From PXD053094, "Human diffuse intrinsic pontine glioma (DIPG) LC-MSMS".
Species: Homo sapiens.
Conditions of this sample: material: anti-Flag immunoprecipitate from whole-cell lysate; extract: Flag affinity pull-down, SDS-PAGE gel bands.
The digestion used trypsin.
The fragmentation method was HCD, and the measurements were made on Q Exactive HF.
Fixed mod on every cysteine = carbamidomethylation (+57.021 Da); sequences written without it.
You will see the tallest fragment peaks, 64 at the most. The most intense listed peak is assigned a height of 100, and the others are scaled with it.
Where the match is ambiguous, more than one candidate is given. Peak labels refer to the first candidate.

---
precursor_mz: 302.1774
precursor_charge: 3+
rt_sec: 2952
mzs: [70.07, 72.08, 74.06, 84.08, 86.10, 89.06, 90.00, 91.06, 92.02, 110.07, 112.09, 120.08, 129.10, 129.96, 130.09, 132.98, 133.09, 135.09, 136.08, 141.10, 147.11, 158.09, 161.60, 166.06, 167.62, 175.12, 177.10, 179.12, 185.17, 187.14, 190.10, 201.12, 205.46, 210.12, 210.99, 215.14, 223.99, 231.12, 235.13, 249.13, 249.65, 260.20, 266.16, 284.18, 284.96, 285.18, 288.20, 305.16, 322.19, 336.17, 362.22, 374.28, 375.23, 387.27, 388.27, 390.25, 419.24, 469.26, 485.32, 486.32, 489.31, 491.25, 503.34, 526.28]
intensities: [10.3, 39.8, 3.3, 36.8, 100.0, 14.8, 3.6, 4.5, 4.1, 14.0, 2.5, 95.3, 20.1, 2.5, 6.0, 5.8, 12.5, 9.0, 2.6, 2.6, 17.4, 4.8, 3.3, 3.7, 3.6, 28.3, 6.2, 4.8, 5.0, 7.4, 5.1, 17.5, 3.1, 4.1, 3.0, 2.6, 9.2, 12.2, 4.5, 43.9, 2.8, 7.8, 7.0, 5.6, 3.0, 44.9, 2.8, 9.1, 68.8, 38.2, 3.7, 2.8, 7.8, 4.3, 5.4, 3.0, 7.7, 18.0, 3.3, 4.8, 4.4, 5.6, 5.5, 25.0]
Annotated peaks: 84.08 = imm K-NH3, 86.10 = imm L/I, 110.07 = imm H, 112.09 = imm R-NH3, 120.08 = imm F, 158.09 = y1-NH3, 161.60 = y2^2+, 175.12 = y1, 210.12 = b4-NH3^2+, 235.13 = y3^2+, 249.13 = b2-NH3, 266.16 = b2, 305.16 = y2-NH3, 322.19 = y2, 362.22 = b3-NH3, 419.24 = b4-NH3, 469.26 = y3, 526.28 = y4
Putative peptide: KHLGFFR, probability 95%
Calculated monoisotopic mass: 903.5079 Da; Precursor error: +2.7 ppm; Bond coverage: 5 of 6; Measured neutral mass: 903.510 Da; Residues whose order the peaks leave open: K1-H2